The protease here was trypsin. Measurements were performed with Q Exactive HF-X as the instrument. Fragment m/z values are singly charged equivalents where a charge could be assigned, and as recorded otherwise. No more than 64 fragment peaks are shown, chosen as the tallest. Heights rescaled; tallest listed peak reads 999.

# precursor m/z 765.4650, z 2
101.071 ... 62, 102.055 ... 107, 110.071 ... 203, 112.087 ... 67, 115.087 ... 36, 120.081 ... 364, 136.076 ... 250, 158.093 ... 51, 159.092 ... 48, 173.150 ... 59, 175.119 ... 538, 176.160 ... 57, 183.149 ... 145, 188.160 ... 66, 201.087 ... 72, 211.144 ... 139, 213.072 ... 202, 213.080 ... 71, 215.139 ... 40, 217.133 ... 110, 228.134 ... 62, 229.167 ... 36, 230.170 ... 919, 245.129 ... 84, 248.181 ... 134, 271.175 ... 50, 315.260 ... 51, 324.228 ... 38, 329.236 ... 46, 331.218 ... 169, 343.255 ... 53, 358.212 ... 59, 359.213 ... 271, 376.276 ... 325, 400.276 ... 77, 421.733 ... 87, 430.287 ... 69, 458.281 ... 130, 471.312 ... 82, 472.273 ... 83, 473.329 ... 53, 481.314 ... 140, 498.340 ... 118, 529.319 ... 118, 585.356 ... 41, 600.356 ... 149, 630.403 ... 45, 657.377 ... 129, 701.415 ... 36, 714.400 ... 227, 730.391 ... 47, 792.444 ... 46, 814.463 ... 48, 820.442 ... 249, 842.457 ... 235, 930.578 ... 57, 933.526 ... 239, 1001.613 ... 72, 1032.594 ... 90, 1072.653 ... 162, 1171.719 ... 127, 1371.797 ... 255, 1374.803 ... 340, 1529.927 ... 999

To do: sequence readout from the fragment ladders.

Since the precursor at m/z 765.4650 has charge 2+, its neutral mass is 1528.915 Da.

From the C-terminus, the y series, with water plus one proton (19.018) as its origin:
y1 175.119: +156.101 = R
y? 498.340: +323.221 = a gap, left open
y? 930.578: +432.238 = a gap, left open
y? 1001.613: +71.035 = A
y? 1072.653: +71.040 = A
y? 1171.719: +99.066 = V
Mass difference, last y ion to MH+: 358.20 = E with the terminal +229.16

b ions, from the N-terminus, starting at a proton (1.007):
b1 359.213: +358.206 = E with the terminal +229.16
b2 458.281: +99.068 = V
b3 529.319: +71.038 = A
b4 600.356: +71.037 = A
b5 657.377: +57.021 = G
b6 820.442: +163.065 = Y
b7 933.526: +113.084 = L/I
b8 1032.594: +99.068 = V

Reading, N- to C-terminus: [TMT6plex]-EVAAGYLV<323.221>R (unresolved stretches are given as masses). L stands for leucine or isoleucine, which have the same mass.

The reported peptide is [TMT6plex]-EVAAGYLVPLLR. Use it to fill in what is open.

Gap 323.221 -> PLL (323.221)
Peptide mass: 1528.918 Da (calculated).

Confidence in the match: 99%
What each peak is:
175.12 → y1 +R
498.34 → y4 +PLL
930.58 → y8
1001.61 → y9 +A
1072.65 → y10 +A
1171.72 → y11 +V
359.21 → b1 +[TMT6plex]-E
458.28 → b2 +V
529.32 → b3 +A
600.36 → b4 +A
657.38 → b5 +G
820.44 → b6 +Y
933.53 → b7 +L
1032.59 → b8 +V
158.09 → y1-NH3
271.18 → y2-NH3
481.31 → y4-NH3
331.22 → a1
430.29 → a2
792.44 → a6
1529.93 → precursor
324.23 → int PLL
102.06 → Imm-E
112.09 → Imm-R-NH3
136.08 → Imm-Y
230.17 → intact tag